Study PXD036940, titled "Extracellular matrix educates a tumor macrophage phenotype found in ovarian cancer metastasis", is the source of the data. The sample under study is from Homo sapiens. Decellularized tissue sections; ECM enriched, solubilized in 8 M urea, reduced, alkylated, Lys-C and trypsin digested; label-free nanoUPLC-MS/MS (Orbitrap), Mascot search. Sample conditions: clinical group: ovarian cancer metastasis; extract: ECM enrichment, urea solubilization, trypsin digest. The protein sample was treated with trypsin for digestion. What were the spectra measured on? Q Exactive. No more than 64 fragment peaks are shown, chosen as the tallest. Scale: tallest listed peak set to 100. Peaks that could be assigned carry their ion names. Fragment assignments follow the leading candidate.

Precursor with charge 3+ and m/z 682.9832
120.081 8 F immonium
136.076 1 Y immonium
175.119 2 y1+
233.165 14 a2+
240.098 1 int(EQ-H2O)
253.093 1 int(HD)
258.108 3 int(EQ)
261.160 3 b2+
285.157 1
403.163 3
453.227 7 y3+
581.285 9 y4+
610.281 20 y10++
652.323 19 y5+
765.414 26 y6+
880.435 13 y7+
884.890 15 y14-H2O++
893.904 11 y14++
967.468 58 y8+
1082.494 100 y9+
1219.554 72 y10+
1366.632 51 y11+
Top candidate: FLEQYFHDSDLAQFMR
How sure: 99%
Alternative assignments: none
PTMs: none | Error: -1.4 ppm | Share of listed intensity explained: 99% | Cleavages seen: 11 of 15 | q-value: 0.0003 | Residues whose order the peaks leave open: F1-L2, E3-Y5, F14-M15